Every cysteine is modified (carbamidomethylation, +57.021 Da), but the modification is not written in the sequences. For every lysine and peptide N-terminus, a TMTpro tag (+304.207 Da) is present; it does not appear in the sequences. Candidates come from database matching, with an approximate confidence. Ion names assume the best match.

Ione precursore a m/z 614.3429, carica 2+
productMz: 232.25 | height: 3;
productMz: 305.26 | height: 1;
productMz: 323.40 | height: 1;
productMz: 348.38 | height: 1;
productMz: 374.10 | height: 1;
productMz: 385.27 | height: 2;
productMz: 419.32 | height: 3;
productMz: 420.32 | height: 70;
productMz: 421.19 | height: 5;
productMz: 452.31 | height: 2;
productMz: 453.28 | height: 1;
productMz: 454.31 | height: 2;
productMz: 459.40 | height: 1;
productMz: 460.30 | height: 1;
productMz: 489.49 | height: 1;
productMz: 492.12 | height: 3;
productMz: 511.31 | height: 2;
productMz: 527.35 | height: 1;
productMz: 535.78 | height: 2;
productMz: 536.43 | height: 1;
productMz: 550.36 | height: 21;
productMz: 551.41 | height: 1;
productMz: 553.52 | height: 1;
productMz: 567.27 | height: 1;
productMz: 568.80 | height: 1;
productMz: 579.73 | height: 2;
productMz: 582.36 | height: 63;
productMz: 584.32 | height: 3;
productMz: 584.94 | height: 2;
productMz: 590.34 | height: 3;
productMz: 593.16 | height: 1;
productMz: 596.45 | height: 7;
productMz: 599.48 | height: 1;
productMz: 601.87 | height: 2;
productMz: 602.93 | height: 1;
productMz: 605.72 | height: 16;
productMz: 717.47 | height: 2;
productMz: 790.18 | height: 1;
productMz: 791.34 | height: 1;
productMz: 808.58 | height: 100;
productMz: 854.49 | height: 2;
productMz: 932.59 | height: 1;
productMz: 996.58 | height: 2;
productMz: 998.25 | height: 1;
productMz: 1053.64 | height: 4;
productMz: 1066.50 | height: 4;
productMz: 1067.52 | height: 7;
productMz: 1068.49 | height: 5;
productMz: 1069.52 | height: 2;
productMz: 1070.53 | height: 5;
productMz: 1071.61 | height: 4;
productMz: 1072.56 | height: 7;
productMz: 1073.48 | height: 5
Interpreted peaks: 808.58 is y7, 420.32 is b1, 1053.64 is b7, 605.72 is p-18^2, 421.19 is b1+i
Rank 1: DPSIHQAR - good
PTMs: only the fixed ones | Molecular formula: C46[13C]7H87N15[15N]2O16 | Monoisotopic mass: 1226.6692 Da | Error: +1.6 ppm | Source protein: Tetratricopeptide repeat protein 1 (TTC1, Q99614) | Organism: Homo sapiens | Order not fixed by the main ion series: P2-A7

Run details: The sample analysed here came from Homo sapiens. Sample conditions: material: cultured cells; health: pancreatic ductal adenocarcinoma (KRAS mutant); extract: total peptides (global proteome); multiplexed conditions: SCH772984 1 uM vs vehicle (DMSO), 1 h and 24 h; fraction: 8. Protease for the digest: trypsin. Run on Orbitrap Fusion Lumos, fragmented with CID. Fragments were measured at unit resolution, so match them within 0.5 m/z.